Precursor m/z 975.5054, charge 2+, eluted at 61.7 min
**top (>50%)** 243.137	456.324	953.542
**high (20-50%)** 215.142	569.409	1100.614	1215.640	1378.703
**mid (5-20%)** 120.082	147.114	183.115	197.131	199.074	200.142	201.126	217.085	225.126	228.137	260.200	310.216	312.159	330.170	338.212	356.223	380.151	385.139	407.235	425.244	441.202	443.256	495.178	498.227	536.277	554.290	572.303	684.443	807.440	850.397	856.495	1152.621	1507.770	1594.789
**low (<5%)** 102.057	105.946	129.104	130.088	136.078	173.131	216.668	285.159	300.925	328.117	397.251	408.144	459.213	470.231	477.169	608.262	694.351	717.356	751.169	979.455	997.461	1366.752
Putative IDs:
  ELLSEYDFPGDDIPVLK	firm
Modifications: none
Calculated mass: 1948.9670 Da
Cleavages seen: 13 of 16
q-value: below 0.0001
Measured neutral mass: 1948.996 Da
Stretches of unproven order: E1-L2, G10-D11, P14-V15
Peak assignments: {"147.114": "y1", "260.200": "y2", "456.324": "y4", "569.409": "y5", "684.443": "y6", "856.495": "y8", "953.542": "y9", "1100.614": "y10", "1215.640": "y11", "1378.703": "y12", "1594.789": "y14", "243.137": "b2", "356.223": "b3", "443.256": "b4", "572.303": "b5", "850.397": "b7", "997.461": "b8", "129.104": "y1-H2O", "130.088": "y1-NH3", "225.126": "b2-H2O", "338.212": "b3-H2O", "425.244": "b4-H2O", "554.290": "b5-H2O", "717.356": "b6-H2O", "979.455": "b8-H2O", "102.057": "a1", "215.142": "a2", "173.131": "int. LS-CO", "183.115": "int. LS-H2O", "197.131": "int. PV", "199.074": "int. SE-H2O", "201.126": "int. LS", "217.085": "int. SE", "310.216": "int. IPV", "312.159": "int. LSE-H2O", "330.170": "int. LSE", "380.151": "int. SEY", "385.139": "int. PGDD", "408.144": "int. EYD", "441.202": "int. DDIP", "495.178": "int. SEYD", "498.227": "int. PGDDI", "120.082": "imm(F)", "136.078": "imm(Y)"}

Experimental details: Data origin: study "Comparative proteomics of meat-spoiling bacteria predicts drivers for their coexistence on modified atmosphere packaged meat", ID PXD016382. The sample: material: bacterial cells; medium: meat simulation medium; time: exponential growth phase. Protease for the digest: trypsin. Acquisition details: instrument Q Exactive HF-X, fragmentation HCD.